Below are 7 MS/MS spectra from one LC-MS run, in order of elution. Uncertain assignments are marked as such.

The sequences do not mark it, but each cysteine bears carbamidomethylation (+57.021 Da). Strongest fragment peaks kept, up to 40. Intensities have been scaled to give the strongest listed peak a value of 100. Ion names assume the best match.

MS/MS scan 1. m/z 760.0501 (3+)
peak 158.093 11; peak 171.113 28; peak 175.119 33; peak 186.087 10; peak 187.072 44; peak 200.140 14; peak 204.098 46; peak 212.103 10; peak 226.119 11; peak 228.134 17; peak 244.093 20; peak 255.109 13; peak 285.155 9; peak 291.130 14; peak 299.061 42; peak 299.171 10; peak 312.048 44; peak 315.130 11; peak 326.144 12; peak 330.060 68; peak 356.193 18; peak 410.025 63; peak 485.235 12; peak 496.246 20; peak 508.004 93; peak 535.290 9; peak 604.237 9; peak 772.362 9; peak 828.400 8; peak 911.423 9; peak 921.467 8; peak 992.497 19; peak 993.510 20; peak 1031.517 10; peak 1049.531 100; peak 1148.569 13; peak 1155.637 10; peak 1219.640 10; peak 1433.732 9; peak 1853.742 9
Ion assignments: 186.09 -> y2-H2O, 187.07 -> y2-NH3, 204.10 -> y2, 228.13 -> internal-AGV, 285.16 -> internal-GLN, 291.13 -> y3, 299.17 -> internal-LNA, 315.13 -> internal-DQA, 356.19 -> internal-AGLN, 921.47 -> b9, 1031.52 -> b11-H2O, 1049.53 -> b11, 1155.64 -> b13-CH4SO, 1219.64 -> b13, 1433.73 -> b15
Best match: KVSISTTM(+15.99)GAGVAVDQAGLNASAN [high, 90%]

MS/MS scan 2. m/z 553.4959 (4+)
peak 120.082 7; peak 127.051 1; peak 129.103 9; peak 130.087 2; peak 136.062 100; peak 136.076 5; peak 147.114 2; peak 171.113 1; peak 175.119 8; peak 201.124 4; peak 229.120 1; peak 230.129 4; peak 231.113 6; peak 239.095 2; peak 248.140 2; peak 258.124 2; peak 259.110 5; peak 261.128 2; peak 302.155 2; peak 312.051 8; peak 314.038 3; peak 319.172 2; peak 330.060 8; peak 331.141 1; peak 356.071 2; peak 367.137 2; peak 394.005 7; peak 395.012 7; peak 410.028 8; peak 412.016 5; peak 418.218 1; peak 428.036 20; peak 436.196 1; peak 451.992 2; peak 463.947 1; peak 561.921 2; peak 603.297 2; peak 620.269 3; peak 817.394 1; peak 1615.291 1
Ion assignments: 120.08 -> imm F, 175.12 -> y1, 302.16 -> y5++, 319.17 -> y3, 603.30 -> y5, 817.39 -> y7
Best match: GDAGM(+15.99)FDVSHM(+15.99)TIVDFHGSR [low, 60%]

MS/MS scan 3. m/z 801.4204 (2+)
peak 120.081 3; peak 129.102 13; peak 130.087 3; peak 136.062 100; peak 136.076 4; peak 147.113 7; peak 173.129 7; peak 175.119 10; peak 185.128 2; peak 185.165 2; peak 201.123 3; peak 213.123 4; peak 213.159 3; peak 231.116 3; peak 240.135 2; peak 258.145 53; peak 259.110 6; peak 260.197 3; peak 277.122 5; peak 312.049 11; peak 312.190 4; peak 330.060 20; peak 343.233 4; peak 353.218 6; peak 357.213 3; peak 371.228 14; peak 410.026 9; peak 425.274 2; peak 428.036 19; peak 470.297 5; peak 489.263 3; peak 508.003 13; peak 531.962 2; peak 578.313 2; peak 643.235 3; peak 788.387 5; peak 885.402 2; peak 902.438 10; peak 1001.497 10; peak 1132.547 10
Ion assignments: 129.10 -> y1-H2O, 130.09 -> y1-NH3, 147.11 -> y1, 240.14 -> b3-H2O, 258.15 -> b3, 260.20 -> y2, 343.23 -> a4, 353.22 -> b4-H2O, 357.21 -> y3-H2O, 371.23 -> b4, 470.30 -> b5, 489.26 -> y4, 788.39 -> y7, 885.40 -> y8-NH3, 902.44 -> y8, 1001.50 -> y9, 1132.55 -> y10
Best match: SGLLVMVNANNNDIK [very high, 99%]

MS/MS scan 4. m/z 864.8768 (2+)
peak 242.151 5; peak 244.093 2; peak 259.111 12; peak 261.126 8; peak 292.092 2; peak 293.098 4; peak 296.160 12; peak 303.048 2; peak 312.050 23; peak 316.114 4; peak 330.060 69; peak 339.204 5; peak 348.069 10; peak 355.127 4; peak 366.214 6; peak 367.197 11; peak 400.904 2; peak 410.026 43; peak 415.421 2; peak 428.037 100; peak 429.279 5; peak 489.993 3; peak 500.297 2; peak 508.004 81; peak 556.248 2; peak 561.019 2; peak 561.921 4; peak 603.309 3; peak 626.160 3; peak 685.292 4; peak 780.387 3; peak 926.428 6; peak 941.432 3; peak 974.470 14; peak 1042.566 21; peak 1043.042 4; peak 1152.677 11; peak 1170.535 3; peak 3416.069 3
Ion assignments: 316.11 -> b3, 556.25 -> y4, 685.29 -> y5, 926.43 -> y7, 1170.54 -> y9
Best match: DAEQDMIIQEMYDK [high, 90%]

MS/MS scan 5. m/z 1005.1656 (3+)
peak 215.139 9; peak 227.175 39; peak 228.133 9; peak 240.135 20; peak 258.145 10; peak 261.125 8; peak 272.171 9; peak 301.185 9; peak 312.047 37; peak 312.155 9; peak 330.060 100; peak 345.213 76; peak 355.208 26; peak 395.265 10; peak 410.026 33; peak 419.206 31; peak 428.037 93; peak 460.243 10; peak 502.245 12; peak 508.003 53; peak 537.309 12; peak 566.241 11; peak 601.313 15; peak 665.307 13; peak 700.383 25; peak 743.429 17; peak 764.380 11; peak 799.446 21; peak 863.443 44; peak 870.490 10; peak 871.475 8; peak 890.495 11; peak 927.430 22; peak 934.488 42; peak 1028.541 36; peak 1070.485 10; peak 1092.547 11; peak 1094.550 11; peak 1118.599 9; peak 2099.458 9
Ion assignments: 227.18 -> b2, 355.21 -> y3-CH4SO, 419.21 -> y3, 502.25 -> y4-CH4SO, 566.24 -> y4, 601.31 -> y5-CH4SO, 665.31 -> y5, 700.38 -> y6-CH4SO, 764.38 -> y6, 863.44 -> y7-CH4SO, 927.43 -> y7, 1092.55 -> y10-CH4SO
Best match: ILLTDSVSSVQIEDAASQSAAYVVM(+15.99)PM(+15.99)R [low, 60%]

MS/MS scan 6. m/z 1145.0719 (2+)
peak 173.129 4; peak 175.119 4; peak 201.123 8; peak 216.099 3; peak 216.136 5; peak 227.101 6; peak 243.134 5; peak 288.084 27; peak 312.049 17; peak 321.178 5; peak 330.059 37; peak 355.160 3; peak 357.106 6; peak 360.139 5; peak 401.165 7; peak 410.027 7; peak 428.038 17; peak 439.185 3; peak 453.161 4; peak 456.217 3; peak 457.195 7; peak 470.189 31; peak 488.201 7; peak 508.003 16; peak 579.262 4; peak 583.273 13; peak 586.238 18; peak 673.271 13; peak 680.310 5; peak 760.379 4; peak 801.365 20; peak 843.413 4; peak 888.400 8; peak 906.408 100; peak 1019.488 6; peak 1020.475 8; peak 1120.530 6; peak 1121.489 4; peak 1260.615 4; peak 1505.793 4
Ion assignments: 173.13 -> internal-IS-CO, 201.12 -> internal-IS, 216.14 -> y2-H2O, 227.10 -> internal-PE, 243.13 -> internal-LE, 288.08 -> b3, 321.18 -> y3, 360.14 -> internal-ETE, 401.17 -> b4, 457.20 -> internal-PETE, 470.19 -> b5-H2O, 488.20 -> b5, 579.26 -> y5, 583.27 -> b6-H2O, 586.24 -> internal-PETEE, 673.27 -> internal-PETEES, 680.31 -> y6, 843.41 -> b8, 888.40 -> y8-H2O, 906.41 -> y8, 1019.49 -> y9, 1120.53 -> y10
Best match: DGDISILELNVTLPETEESKS [very high, 99%]

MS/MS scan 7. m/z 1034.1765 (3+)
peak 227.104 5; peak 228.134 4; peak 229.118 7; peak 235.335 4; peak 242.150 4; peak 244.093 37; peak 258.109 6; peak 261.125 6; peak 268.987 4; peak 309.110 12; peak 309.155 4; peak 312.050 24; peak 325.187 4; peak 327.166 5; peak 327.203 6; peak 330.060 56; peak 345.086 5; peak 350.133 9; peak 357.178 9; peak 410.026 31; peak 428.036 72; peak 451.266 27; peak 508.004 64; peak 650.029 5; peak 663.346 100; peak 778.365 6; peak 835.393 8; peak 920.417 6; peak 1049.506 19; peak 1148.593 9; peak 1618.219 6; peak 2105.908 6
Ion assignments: 242.15 -> internal-AAV, 350.13 -> internal-YEG, 357.18 -> internal-LNE, 451.27 -> y3, 663.35 -> y5, 778.37 -> y6, 835.39 -> y7, 1148.59 -> y10
Best match: (-17.03)-QLVYEGLDSLNEFGYAAVVTLGDPDLYR [low, 60%]

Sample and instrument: Runs appear to be phosphoproteomic analyses (HAMMOC phosphopeptide enrichment) of Klebsiella pneumoniae and a magA-related sample. The peptides result from digestion with trypsin.